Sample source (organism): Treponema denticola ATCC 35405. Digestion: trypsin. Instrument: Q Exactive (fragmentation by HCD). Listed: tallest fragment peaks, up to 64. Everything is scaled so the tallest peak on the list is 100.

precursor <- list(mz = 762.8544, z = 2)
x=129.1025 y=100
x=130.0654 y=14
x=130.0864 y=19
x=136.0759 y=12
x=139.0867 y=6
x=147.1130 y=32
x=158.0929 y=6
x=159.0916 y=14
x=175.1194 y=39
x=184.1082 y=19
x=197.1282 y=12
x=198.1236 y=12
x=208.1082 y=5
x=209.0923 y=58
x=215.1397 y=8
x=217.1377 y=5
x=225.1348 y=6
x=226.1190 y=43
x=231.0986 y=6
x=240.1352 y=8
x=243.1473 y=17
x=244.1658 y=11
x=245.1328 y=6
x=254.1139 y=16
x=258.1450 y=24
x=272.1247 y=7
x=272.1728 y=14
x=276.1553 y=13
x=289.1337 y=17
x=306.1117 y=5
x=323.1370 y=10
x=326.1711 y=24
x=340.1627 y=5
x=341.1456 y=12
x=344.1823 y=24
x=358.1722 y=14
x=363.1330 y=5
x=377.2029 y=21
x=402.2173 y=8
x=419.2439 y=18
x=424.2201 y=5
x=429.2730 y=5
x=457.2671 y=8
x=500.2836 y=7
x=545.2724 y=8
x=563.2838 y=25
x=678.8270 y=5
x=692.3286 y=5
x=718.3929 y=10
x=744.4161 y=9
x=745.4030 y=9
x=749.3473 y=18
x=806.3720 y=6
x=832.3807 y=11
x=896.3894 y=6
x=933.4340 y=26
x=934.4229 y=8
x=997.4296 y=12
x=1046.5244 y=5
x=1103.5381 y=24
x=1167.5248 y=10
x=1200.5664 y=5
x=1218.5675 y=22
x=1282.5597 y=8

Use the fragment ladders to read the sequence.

The precursor ion at m/z 762.8544 carries charge 2+, so its neutral mass is 1523.694 Da.

y series | from C-terminus | start H2O + H+ (19.018):
y1 147.1130: +128.0952 = K
y2 276.1553: +129.0423 = E
y3 377.2029: +101.0476 = T
y4 563.2838: +186.0809 = W
y5 692.3286: +129.0448 = E
y6 749.3473: +57.0187 = G
y7 896.3894: +147.0421 = M(+15.99)
y8 997.4296: +101.0402 = T
y10 1167.5248: +170.0952 = possibly A + V, or G + L/I (order not shown)
y11 1282.5597: +115.0349 = D
From the last y ion to the intact peptide (MH+): 242.14 = possibly E + L/I, or K + N (order not shown)

Start at 1.007 (a proton) and follow the b series from the N-terminus:
b2 243.1473: +242.1400 = possibly E + L/I, or K + N (order not shown)
b3 358.1722: +115.0249 = D

Sequence with mass gaps: [242.1400]D[170.0952]TM(ox)GEWTEK.

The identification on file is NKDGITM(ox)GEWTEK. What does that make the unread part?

NK accounts for the 242.1400 gap (calc. 242.138).
GI accounts for the 170.0952 gap (calc. 170.106).
The whole peptide comes to 1523.693 Da, against 1523.694 measured.

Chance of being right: 99%
Interpreted peaks: 129.10 = y1-H2O, 130.09 = y1-NH3, 147.11 = y1, 159.09 = W immonium, 225.13 = b2-H2O, 226.12 = b2-NH3, 243.15 = b2, 258.15 = y2-H2O, 276.16 = y2, 306.11 = internal TM(ox)G, 340.16 = b3-H2O, 341.15 = b3-NH3, 358.17 = b3, 377.20 = y3, 545.27 = y4-H2O, 563.28 = y4, 692.33 = y5, 749.35 = y6, 832.38 = y7-CH4SO, 896.39 = y7, 933.43 = y8-CH4SO, 997.43 = y8, 1103.54 = y10-CH4SO, 1167.52 = y10, 1218.57 = y11-CH4SO, 1282.56 = y11